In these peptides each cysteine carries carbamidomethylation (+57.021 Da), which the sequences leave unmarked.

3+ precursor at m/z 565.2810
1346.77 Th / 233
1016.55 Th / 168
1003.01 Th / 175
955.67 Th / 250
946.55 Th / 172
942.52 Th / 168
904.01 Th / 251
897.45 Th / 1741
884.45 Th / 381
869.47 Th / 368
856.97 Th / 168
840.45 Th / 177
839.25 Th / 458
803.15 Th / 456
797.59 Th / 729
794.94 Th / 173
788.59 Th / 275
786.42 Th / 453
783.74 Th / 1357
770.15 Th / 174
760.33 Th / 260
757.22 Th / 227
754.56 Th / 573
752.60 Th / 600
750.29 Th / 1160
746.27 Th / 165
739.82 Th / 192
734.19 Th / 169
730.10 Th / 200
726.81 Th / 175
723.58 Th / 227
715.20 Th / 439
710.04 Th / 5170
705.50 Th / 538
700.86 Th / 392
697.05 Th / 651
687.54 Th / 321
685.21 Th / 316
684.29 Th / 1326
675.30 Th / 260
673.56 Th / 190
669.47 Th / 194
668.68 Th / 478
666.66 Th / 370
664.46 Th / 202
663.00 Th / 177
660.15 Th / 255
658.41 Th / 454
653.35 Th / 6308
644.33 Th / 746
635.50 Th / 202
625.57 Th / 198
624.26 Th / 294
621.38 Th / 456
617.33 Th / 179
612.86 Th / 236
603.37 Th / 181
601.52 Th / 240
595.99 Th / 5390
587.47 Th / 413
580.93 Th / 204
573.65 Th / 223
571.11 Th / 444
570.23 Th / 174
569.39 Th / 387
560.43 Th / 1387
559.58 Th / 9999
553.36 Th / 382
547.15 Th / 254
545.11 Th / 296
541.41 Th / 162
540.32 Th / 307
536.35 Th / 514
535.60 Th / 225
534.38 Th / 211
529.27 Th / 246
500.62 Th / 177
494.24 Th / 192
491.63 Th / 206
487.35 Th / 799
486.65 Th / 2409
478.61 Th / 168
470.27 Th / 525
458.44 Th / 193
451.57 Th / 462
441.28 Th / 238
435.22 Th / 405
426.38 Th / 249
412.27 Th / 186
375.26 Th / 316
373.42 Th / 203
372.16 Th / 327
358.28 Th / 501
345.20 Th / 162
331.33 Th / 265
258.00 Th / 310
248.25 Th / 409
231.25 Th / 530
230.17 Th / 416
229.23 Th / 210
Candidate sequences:
- QFLDAFAGEGTPERR (0.99)
Mods: none; Chemical formula: C74H112N22O24; Precursor mass error: -0.5 ppm; Intensity explained: 50%; Cleavages seen: 8 of 14; Order taken from the database: A5-F6, A7-G10, T11-E13
Fragment ions: 331.33: y2; 372.16: b3-NH3; 486.65: y9²⁺; 540.32: y4-NH3; 559.58: precursor-H2O³⁺; 595.99: y11²⁺; 653.35: y12²⁺; 658.41: y5; 710.04: y13²⁺; 760.33: b14²⁺; 783.74: y14²⁺

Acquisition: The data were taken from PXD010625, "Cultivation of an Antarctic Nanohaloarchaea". Sample details: run type: fraction series; organism: Candidatus Nanohaloarchaeum antarcticus with Halorubrum lacusprofundi (enrichment co-culture); material: cells (whole cell protein extract); extract: SDS-PAGE gel slice, in-gel trypsin digest; fraction: gel slice 52-95 kDa. Peptides were produced with trypsin as the protease. Data acquired on Orbitrap Fusion Lumos. Fragments were measured at unit resolution, so match them within 0.5 m/z.